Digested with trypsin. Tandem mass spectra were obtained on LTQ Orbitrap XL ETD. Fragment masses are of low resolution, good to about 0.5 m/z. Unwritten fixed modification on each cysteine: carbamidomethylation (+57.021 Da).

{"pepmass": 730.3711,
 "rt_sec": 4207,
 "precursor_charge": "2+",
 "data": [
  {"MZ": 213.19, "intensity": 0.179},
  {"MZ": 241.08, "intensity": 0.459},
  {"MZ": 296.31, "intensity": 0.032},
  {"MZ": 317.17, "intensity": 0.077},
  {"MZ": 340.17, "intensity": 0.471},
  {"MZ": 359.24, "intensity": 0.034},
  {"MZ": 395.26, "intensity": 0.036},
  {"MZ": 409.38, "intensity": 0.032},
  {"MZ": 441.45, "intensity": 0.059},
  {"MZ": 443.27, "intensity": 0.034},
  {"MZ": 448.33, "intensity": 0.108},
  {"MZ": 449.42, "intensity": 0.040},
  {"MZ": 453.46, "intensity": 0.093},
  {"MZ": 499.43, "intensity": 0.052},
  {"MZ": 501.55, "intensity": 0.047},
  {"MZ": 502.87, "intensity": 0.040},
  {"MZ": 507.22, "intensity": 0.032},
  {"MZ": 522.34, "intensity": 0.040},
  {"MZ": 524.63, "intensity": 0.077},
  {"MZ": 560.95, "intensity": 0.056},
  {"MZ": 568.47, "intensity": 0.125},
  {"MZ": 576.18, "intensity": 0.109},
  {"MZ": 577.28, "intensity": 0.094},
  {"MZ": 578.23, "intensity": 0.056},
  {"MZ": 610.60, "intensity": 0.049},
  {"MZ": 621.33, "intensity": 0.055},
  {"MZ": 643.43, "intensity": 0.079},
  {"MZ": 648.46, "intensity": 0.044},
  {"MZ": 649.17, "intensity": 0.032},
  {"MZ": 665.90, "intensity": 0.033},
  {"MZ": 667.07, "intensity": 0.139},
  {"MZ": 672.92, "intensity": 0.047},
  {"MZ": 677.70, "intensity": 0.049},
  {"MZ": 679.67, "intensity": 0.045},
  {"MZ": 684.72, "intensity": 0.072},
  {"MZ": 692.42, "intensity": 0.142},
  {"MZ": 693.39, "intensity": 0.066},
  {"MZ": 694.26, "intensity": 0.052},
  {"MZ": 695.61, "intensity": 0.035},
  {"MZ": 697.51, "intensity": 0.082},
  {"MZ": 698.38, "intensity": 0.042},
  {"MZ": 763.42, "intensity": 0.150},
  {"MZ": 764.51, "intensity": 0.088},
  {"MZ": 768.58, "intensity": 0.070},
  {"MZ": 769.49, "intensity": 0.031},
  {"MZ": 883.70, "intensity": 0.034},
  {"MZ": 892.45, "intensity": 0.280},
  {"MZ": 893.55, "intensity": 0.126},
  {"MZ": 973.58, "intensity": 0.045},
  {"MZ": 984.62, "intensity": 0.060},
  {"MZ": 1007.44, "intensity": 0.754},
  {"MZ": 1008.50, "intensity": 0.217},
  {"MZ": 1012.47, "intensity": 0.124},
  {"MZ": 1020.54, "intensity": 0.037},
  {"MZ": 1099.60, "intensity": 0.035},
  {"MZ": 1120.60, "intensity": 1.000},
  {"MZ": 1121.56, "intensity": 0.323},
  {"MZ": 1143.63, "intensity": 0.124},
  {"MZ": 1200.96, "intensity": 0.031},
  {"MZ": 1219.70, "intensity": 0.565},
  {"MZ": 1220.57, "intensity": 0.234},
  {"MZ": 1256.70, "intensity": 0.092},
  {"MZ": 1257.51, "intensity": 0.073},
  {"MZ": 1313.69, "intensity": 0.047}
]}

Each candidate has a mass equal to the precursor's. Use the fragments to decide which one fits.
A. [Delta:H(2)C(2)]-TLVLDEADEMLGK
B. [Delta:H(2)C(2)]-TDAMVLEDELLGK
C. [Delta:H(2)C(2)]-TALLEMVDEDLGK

Answer A: [Delta:H(2)C(2)]-TLVLDEADEMLGK. A count of matched b and y ions gives 23 for A, 5 for B and 7 for C.

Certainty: fairly confident
Fragment assignments: 213.19 [a2]; 241.08 [b2]; 317.17 [y3]; 340.17 [b3]; 448.33 [y4]; 449.42 [y4 13C]; 453.46 [b4]; 560.95 [y10^2+]; 568.47 [b5]; 610.60 [y11^2+]; 667.07 [y12^2+]; 692.42 [y6]; 693.39 [y6 13C]; 697.51 [b6]; 698.38 [b6 13C]; 763.42 [y7]; 764.51 [y7 13C]; 768.58 [b7]; 769.49 [b7 13C]; 883.70 [b8]; 892.45 [y8]; 893.55 [y8 13C]; 984.62 [a9]; 1007.44 [y9]; 1008.50 [y9 13C]; 1012.47 [b9]; 1120.60 [y10]; 1121.56 [y10 13C]; 1143.63 [b10]; 1219.70 [y11]; 1220.57 [y11 13C]; 1256.70 [b11]; 1257.51 [b11 13C]; 1313.69 [b12]